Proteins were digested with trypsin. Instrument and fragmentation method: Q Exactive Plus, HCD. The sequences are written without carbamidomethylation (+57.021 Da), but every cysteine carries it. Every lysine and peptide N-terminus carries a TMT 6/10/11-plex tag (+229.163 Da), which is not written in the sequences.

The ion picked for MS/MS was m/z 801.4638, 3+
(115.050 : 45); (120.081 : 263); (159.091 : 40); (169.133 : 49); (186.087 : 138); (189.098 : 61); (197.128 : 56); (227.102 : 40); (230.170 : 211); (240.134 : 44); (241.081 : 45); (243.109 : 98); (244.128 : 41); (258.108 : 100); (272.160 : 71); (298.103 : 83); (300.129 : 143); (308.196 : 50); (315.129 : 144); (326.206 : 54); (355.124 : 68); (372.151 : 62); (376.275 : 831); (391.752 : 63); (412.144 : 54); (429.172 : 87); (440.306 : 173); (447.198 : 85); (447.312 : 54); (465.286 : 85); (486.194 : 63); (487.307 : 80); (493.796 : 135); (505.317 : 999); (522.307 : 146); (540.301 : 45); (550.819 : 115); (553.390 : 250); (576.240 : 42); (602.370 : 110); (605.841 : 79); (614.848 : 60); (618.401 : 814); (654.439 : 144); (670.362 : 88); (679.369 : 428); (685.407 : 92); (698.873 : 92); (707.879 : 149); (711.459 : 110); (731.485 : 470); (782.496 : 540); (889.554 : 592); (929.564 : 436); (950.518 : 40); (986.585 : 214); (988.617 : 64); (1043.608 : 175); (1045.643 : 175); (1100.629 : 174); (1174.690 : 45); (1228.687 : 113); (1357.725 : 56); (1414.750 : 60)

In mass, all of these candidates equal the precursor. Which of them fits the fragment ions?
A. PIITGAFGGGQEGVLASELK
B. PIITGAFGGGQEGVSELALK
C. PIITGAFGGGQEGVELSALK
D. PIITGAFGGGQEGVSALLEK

D.

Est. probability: 99%
Interpreted peaks: 376.275 (y_1), 505.317 (y_2), 618.401 (y_3), 731.485 (y_4), 889.554 (y_6), 988.617 (y_7), 1045.643 (y_8), 1174.690 (y_9), 440.306 (b_2), 553.390 (b_3), 654.439 (b_4), 711.459 (b_5), 782.496 (b_6), 929.564 (b_7), 986.585 (b_8), 1043.608 (b_9), 1100.629 (b_10), 1228.687 (b_11), 1357.725 (b_12), 1414.750 (b_13), 487.307 (y_2-H2O), 115.050 (int(GG)), 186.087 (int(GQ)), 243.109 (int(GGQ)), 244.128 (int(GVS)), 258.108 (int(QE)), 272.160 (int(ITG)), 300.129 (int(GGGQ)), 315.129 (int(GQE)), 372.151 (int(GGQE)), 120.081 (immonium F), 230.170 (intact tag)